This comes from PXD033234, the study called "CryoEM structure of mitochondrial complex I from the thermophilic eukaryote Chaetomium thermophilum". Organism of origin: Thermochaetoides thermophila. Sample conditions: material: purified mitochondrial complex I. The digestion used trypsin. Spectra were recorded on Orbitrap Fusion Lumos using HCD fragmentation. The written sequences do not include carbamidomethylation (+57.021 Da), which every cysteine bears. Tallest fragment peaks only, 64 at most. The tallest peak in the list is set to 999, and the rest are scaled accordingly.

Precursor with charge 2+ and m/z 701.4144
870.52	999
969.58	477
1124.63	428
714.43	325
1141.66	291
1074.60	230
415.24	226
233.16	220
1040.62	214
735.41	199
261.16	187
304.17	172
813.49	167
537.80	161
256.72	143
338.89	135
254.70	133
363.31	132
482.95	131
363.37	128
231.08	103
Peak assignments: y6 714.43 | y7 +V 813.49 | y8 +G 870.52 | y9 +V 969.58 | y10 +A 1040.62 | y11 +T 1141.66 | b2 +FL 261.16 | b4-H2O 415.24 | a2 233.16
Rank 1: FLTAVGVLQNALR
Match confidence: firm
Modifications: none; Elemental formula: C64H108N18O17; Error: +0.2 ppm; Backbone bonds with an ion: 6 of 12; Protein match: Exocyst complex component Sec8 (CTHT_0061930, G0SE01); Location: 230-242; Organism: Chaetomium thermophilum; Neutral mass: 1400.814 Da; Residues whose order the peaks leave open: F1-L2, L8-R13